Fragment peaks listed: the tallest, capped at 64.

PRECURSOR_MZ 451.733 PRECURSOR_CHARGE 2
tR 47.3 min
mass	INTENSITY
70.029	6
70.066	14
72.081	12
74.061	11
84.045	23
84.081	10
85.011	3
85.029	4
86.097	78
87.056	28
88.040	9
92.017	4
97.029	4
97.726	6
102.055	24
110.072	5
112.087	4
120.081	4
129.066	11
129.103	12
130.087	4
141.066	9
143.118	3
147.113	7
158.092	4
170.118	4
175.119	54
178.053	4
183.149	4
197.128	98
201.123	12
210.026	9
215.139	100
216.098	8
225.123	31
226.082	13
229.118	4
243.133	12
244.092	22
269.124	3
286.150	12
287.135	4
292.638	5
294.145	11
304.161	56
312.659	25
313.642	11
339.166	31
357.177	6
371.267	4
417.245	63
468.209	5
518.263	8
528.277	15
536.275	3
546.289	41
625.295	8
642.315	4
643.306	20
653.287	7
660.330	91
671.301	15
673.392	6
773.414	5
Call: ELNELER
Est. probability: 99%
Alternatives: -
Mods: none
Formula: C37H63N11O15
Monoisotopic mass: 901.4505 Da
Matched intensity: 67%
Source protein: peptidylprolyl isomerase (Moca-cyp, Q8IGV4)
Residues whose order the peaks leave open: none
Assigned peaks: imm(E-H2O) = 84.045, imm(L/I) = 86.097, imm(N) = 87.056, a1 = 102.055, imm(R-NH3) = 112.087, y1-NH3 = 158.092, y1 = 175.119, a2 = 215.139, internal-NE-CO = 216.098, b2-H2O = 225.123, internal-NE-H2O = 226.082, b2 = 243.133, internal-NE = 244.092, y2-H2O = 286.150, y2-NH3 = 287.135, y2 = 304.161, b3-H2O = 339.166, b3 = 357.177, y3 = 417.245, b4-H2O = 468.209, y4-H2O = 528.277, y4 = 546.289, y5-H2O = 642.315, y5-NH3 = 643.306, y5 = 660.330, y6 = 773.414

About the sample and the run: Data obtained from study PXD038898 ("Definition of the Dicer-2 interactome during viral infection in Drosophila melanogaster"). This sample is of Drosophila melanogaster origin. Sample conditions: material: whole adult flies; extract: anti-GFP immunoprecipitate. Digestion of the proteins employed trypsin. Measured on Q Exactive.